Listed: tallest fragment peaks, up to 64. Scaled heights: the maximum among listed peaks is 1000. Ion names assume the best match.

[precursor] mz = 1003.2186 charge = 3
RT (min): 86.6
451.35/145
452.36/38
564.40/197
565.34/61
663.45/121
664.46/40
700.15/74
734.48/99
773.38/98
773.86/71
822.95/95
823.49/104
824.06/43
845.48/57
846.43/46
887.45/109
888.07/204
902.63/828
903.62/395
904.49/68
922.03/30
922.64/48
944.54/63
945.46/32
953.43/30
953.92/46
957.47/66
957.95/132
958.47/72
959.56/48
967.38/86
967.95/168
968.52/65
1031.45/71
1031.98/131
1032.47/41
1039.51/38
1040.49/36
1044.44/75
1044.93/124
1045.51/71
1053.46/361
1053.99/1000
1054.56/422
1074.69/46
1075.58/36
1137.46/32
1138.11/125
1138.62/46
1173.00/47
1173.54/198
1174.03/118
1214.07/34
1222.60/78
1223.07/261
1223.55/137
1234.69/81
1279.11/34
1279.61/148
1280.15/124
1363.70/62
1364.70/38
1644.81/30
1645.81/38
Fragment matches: 451.35 (y1), 564.40 (y2), 663.45 (y3), 734.48 (y4), 902.63 (y6), 1074.69 (y8), 1234.69 (y9), 1363.70 (y10), 845.48 (b5), 944.54 (b6), 773.38 (b11²⁺), 1644.81 (b12), 822.95 (b12²⁺), 887.45 (b13²⁺), 967.95 (b14²⁺), 1053.99 (b16²⁺), 1173.54 (b19²⁺), 1223.07 (b20²⁺), 1279.61 (b21²⁺), 958.47 (b14-H2O²⁺), 1044.93 (b16-H2O²⁺ or b16-NH3²⁺), 452.36 (y1 iso1), 565.34 (y2 iso1), 664.46 (y3 iso1), 903.62 (y6 iso1), 945.46 (b6 iso1), 1075.58 (y8 iso1), 1364.70 (y10 iso1), 1645.81 (b12 iso1)
Proposed sequence: [TMTpro]-RPATDVPEVEFVEC[Carbamidomethyl]ATPAAVLK[TMTpro] (confident)
Chemical formula: C122[13C]14H221N29[15N]4O40S; Theoretical neutral mass: 3006.6345 Da; Mass error: -0.2 ppm; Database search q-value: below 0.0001; Protein: Putative two-component system response regulator (KY5_2137, A0A291Q6N4); Residues: 27-48; Protein's organism: Streptomyces formicae; Observed mass: 3006.634 Da

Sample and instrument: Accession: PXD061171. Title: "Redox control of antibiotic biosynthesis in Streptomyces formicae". Species: Streptomyces formicae. Sample details: material: whole-cell biomass; medium: SFM agar; time: 5 days growth. Digestion enzyme: trypsin. The spectra come from Orbitrap Eclipse, and fragmentation was by CID. Fragments were measured at unit resolution, so match them within 0.5 m/z.